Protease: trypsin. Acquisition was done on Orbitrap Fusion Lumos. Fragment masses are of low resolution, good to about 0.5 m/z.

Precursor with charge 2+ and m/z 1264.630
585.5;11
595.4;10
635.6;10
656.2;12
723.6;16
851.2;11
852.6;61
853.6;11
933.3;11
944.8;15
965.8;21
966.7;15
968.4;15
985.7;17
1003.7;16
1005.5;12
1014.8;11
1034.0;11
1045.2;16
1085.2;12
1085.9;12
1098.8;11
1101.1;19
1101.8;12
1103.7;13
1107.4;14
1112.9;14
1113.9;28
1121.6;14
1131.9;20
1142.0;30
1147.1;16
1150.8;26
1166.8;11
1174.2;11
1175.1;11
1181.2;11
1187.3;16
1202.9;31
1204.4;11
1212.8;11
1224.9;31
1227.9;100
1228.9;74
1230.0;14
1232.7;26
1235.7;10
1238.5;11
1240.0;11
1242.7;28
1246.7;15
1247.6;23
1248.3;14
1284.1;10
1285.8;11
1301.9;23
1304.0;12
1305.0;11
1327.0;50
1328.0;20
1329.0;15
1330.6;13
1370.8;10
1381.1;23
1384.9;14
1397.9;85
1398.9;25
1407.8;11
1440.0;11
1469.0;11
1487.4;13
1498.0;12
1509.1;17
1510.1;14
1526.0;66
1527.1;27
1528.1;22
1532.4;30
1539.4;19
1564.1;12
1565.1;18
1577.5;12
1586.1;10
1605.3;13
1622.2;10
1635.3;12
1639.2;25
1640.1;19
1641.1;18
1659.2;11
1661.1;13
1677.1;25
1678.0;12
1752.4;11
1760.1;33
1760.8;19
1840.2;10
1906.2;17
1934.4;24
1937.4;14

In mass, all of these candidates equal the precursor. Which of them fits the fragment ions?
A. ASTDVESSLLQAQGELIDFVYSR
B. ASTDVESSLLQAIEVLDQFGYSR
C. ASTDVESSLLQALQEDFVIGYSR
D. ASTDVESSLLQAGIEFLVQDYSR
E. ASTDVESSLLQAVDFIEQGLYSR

Result: E, ASTDVESSLLQAVDFIEQGLYSR.

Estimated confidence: 99%
Assignments:
b6-H2O	585.5
y6	723.6
y7	852.6
y7 isotope	853.6
y8	965.8
y8 isotope	966.7
b10-H2O	985.7
b10	1003.7
y9	1112.9
b11	1131.9
b12	1202.9
y10	1227.9
y10 isotope	1228.9
b13	1301.9
y11	1327.0
y11 isotope	1328.0
y12	1397.9
y13	1526.0
y13 isotope	1527.1
b15	1564.1
y14	1639.2
y14 isotope	1640.1
b16	1677.1
b16 isotope	1678.0